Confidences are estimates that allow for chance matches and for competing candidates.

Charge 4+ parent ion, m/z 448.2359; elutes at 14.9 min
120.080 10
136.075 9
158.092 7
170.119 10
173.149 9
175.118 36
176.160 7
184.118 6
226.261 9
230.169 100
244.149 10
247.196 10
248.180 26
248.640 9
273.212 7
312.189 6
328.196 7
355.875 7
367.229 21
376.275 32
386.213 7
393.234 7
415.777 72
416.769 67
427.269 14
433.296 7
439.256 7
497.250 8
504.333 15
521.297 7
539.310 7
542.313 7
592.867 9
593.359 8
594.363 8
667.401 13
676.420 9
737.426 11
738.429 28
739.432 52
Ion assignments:
ion	m/z
y1 +R	175.118
b1 +(+229.16)-H	367.229
b1²⁺	184.118
b2²⁺ +E	248.640
b3²⁺ +K(+229.16)	427.269
b4³⁺ +E	328.196
b5²⁺ +T	542.313
y1-NH3	158.092
y3-CH4SO	386.213
tag ion	230.169
Hits:
* (+229.16)-HEK(+229.16)ETEQM(+15.99)QR, probability 99%
PTMs: a TMT 6/10/11-plex tag on the N-terminus, a TMT 6/10/11-plex tag on K3 and oxidation on M8
Monoisotopic mass: 1788.9194 Da
Intensity explained: 31%
Protein: STE20-like serine/threonine-protein kinase (SLK, Q9H2G2)
Protein's organism: Homo sapiens
Precursor neutral mass: 1788.914 Da
Order not shown by the fragments: E6-Q9

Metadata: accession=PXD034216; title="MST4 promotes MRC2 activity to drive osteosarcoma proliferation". The sample was prepared from Homo sapiens. The sample: strain: SaOS-2; material: osteosarcoma cells; tmt mix: MST4 overexpression and empty vector control, three replicates each. Digest: trypsin. Fragmentation was carried out by HCD, with Orbitrap Fusion as the instrument.